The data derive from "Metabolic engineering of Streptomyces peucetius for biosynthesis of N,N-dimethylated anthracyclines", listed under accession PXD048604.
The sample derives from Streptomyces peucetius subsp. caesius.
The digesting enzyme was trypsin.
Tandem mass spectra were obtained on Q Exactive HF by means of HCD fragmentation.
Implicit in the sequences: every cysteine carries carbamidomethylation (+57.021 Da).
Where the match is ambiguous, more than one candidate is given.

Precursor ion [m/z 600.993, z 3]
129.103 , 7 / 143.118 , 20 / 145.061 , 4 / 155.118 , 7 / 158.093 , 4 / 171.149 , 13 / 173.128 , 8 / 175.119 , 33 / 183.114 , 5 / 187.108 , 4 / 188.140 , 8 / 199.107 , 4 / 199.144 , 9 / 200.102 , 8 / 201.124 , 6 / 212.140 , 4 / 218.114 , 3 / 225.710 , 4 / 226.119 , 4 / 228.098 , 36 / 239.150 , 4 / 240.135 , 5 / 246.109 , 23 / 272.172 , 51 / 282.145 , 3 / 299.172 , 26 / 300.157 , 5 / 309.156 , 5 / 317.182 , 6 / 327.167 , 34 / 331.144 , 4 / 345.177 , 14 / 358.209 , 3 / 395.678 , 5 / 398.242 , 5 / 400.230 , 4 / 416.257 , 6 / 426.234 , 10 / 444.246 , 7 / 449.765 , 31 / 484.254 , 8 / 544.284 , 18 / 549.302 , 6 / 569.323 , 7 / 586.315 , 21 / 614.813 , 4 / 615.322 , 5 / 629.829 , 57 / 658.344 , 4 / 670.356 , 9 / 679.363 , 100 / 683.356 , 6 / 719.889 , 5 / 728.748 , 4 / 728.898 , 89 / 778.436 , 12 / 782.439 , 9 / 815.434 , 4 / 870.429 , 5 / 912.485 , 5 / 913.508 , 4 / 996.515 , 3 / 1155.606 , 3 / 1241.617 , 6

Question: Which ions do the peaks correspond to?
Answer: 175.119 y(1) +R, 544.284 y(5), 400.230 y(7)^2 +VR, 449.765 y(8)^2 +V, 586.315 y(11)^2 +GTD, 629.829 y(12)^2 +S, 679.363 y(13)^2 +V, 728.898 y(14)^2 +V, 778.436 y(15)^2 +V, 145.061 b(2) +SG, 246.109 b(3) +T, 345.177 b(4) +V, 444.246 b(5) +V, 158.093 y(1)-NH3, 683.356 y(6)-NH3, 996.515 y(9)-NH3, 1241.617 y(12)-NH3, 670.356 y(13)-H2O^2, 719.889 y(14)-H2O^2, 228.098 b(3)-H2O, 327.167 b(4)-H2O, 426.234 b(5)-H2O, 218.114 a(3), 317.182 a(4), 171.149 internal VV-CO, 173.128 internal TV-CO, 183.114 internal TV-H2O, 187.108 internal VS, 199.144 internal VV, 201.124 internal TV

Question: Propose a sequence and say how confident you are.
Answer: SGTVVVSGTDVVRPSGQR 99%

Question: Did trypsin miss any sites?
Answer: The peptide contains none.